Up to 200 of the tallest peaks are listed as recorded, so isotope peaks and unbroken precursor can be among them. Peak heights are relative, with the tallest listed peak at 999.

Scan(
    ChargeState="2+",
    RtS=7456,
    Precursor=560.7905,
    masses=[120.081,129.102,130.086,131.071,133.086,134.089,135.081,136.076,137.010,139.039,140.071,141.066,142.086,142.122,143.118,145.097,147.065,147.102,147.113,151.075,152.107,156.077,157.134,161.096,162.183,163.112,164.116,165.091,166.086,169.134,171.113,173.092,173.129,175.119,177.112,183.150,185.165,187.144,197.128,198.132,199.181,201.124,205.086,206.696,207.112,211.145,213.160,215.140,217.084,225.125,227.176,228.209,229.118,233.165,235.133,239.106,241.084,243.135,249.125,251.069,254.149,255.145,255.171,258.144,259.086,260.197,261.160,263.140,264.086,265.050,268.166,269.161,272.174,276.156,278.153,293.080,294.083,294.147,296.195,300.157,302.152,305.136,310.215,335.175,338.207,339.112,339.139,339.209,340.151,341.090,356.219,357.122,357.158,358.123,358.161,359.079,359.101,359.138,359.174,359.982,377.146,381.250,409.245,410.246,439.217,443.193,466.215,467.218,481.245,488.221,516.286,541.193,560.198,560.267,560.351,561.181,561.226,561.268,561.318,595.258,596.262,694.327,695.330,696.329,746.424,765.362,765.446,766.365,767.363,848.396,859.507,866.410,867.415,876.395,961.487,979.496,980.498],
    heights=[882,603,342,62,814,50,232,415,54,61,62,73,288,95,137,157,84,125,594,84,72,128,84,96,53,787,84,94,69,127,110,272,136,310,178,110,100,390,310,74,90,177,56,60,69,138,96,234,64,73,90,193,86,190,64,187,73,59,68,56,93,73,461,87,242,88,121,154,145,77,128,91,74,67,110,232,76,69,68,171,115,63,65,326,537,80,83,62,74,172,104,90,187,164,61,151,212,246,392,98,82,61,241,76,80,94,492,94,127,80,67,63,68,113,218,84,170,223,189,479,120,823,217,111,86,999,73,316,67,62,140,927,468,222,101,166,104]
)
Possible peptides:
1) [Acetyl]-VLTAVEMGMK	highly likely
Mods: acetylation on the N-terminus; Calculated monoisotopic mass: 1119.5668 Da; Error: -0.3 ppm; Intensity explained: 39%; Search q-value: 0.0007; Species: Homo sapiens; Neutral mass: 1119.566 Da
Assignments: {"765.36": "y7", "866.41": "y8", "694.33": "y6", "129.10": "y1-H2O", "147.11": "y1", "338.21": "b3-H2O", "466.22": "y4", "595.26": "y5", "867.42": "y8 13C", "255.17": "b2", "130.09": "y1-NH3", "335.18": "y3", "766.37": "y7 13C", "142.09": "b1", "409.25": "b4-H2O", "695.33": "y6 13C", "300.16": "internal-AVE", "979.50": "y9", "481.25": "y9-H2O++", "596.26": "y5 13C", "696.33": "y6 13C2", "278.15": "y2", "356.22": "b3", "980.50": "y9 13C", "961.49": "y9-H2O", "467.22": "y4 13C", "227.18": "a2", "410.25": "b4-H2O 13C", "767.36": "y7 13C2", "339.21": "b3-H2O 13C", "848.40": "y8-H2O"}

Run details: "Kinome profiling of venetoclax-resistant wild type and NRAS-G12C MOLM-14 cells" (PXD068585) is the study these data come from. The sample derives from Homo sapiens. Sample details: strain: MOLM-14; material: cells; genotype: NRAS G12C; extract: multiplexed kinase inhibitor bead enrichment. Enzymatic digestion was performed using trypsin. Spectra from Q Exactive HF, fragmentation method HCD.